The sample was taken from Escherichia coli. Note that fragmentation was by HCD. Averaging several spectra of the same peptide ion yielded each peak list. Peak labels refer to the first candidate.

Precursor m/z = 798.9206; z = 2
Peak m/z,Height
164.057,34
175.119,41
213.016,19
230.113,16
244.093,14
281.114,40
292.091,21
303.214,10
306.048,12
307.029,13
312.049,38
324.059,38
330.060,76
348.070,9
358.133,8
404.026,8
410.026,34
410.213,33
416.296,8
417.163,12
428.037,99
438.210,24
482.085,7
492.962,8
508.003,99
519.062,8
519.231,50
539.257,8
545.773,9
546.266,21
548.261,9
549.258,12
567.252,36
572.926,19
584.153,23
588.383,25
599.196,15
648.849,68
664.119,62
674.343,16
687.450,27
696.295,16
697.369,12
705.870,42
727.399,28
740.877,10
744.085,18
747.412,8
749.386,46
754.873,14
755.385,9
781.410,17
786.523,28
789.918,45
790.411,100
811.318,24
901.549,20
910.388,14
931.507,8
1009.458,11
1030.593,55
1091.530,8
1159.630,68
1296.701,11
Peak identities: y1 +R 175.119 | y2 +K 303.214 | y3 +L 416.296 | y5 +TA 588.383 | y6 +V 687.450 | y7 +V 786.523 | y8 +D 901.549 | y9 +E 1030.593 | y10 +E 1159.630 | y11 +H 1296.701 | y11++ 648.849 | y12++ +N 705.870 | y13++ +S 749.386 | b4 438.210 | b5 +E 567.252 | b6 +E 696.295 | b7 +D 811.318 | b8 +V 910.388 | b9 +V 1009.458 | y13-NH3++ 740.877 | a4 410.213 | a5 539.257 | precursor-H2O++ 789.918 | precursor-NH3++ 790.411
Ranking: {"VSNHEEDVVTALKR": "99%"}
Calculated monoisotopic mass: 1595.8267 Da | Protein's organism: Escherichia coli